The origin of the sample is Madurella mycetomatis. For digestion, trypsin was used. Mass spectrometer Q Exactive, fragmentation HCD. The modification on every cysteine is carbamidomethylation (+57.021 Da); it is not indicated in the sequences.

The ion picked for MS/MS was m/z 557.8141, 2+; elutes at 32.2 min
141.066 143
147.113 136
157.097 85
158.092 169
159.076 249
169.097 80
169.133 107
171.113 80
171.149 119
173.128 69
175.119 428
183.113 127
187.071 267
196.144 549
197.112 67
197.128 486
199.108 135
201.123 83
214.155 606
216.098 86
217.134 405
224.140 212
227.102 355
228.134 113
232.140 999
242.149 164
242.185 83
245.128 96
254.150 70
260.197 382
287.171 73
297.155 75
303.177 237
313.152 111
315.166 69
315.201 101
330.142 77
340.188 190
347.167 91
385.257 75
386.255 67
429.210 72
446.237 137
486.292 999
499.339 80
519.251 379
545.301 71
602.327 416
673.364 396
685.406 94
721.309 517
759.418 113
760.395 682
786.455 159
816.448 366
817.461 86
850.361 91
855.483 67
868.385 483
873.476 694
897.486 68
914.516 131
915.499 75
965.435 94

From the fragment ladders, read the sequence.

The precursor's neutral mass is 1113.614 Da, given m/z 557.8141 and charge 2+.

Start at 19.018 (water plus a proton) and follow the y series from the C-terminus:
y1 175.119: +156.101 = R
y2 232.140: +57.021 = G
y3 347.167: +115.027 = D
y4 446.237: +99.070 = V
y5 545.301: +99.064 = V
y6 602.327: +57.026 = G
y7 673.364: +71.037 = A
y8 760.395: +87.031 = S
y9 873.476: +113.081 = L/I
Going from the last y ion to the whole peptide (MH+): 241.14 = a gap that fits L/I + Q (order open)

Sequence with mass gaps: [241.14 Da]LSAGVVDGR. Leu and Ile weigh the same, so both are written L.

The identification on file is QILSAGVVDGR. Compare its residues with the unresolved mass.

Gap 241.14 -> QI (241.143)
Total: 1113.614 Da calculated, 1113.614 Da from the precursor.

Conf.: 99%
Peak assignments:
y2	232.140
y9	873.476
y8	760.395
a2	214.155
y1	175.119
y6	602.327
y7	673.364
b2-H2O	224.140
y1-NH3	158.092
b2	242.149
y4	446.237
int(AGV)	228.134
y3	347.167
int(SAG)	216.098
y3-NH3	330.142
y4-NH3	429.210
y5	545.301
int(SAGV)	315.166